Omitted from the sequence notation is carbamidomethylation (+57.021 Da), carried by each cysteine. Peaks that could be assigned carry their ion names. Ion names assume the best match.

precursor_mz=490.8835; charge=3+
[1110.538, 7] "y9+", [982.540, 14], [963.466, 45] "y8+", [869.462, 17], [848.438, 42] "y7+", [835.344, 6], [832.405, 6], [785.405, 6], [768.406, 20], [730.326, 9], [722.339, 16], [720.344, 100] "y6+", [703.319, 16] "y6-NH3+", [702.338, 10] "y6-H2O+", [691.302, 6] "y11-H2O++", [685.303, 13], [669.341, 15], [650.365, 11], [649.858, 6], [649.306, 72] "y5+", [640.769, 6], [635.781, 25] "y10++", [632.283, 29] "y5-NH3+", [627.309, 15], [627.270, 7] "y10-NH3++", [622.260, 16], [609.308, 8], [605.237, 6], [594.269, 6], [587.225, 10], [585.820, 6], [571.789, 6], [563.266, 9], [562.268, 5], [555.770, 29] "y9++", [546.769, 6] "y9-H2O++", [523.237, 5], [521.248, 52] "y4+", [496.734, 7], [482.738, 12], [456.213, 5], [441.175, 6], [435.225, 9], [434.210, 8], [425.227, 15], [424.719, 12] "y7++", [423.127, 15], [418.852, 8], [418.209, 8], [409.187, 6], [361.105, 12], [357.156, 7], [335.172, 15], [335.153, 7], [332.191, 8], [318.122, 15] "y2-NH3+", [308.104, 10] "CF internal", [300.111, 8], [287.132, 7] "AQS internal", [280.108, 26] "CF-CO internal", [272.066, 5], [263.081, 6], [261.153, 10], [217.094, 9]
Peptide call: AECFDKAQSVCR
Reliability: confident, 99%
PTMs: only the fixed ones | Formula: C59H95N19O21S2 | Explained intensity: 55% | Bond coverage: 7 of 11 | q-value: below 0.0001 | Source protein: Bone marrow proteoglycan (Prg2, Q61878) | Residues: 116-127 | Protein's organism: Mus musculus

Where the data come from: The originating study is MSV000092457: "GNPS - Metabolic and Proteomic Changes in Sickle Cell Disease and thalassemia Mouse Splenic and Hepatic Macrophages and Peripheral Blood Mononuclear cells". The biological material was derived from Mus musculus. Conditions of this sample: material: spleen macrophages; health: beta-thalassemia; genotype: Hbbth3/+ (heterozygous beta1/beta2 globin deletion). The proteins were cleaved with trypsin. The mass spectrometer was timsTOF Pro 2.